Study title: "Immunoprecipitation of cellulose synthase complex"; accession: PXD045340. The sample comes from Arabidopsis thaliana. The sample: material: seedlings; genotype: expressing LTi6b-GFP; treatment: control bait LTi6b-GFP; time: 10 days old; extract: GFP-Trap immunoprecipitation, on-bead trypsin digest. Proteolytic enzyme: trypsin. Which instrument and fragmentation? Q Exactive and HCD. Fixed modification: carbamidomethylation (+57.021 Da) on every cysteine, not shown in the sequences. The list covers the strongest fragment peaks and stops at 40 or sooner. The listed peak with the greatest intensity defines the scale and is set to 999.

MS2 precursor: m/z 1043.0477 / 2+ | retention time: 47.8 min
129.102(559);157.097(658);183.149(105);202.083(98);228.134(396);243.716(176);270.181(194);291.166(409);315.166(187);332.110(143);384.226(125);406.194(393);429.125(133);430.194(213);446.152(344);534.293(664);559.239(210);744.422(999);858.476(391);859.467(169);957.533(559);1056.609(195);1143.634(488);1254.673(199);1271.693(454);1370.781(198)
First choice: (carb)-IINSDEVQSVVNPIKDGSK
Match confidence: fair
Observed mass: 2084.081 Da
Peak identities: 129.102 (a1), 157.097 (b1), 202.083 (int. NS), 228.134 (int. IN), 270.181 (b2), 291.166 (y3), 315.166 (int. INS), 332.110 (int. SDE), 384.226 (b3), 406.194 (y4), 430.194 (int. INSD), 446.152 (int. NSDE), 534.293 (y5), 744.422 (y7), 858.476 (y8), 957.533 (y9), 1056.609 (y10), 1143.634 (y11), 1254.673 (y12-NH3), 1271.693 (y12), 1370.781 (y13)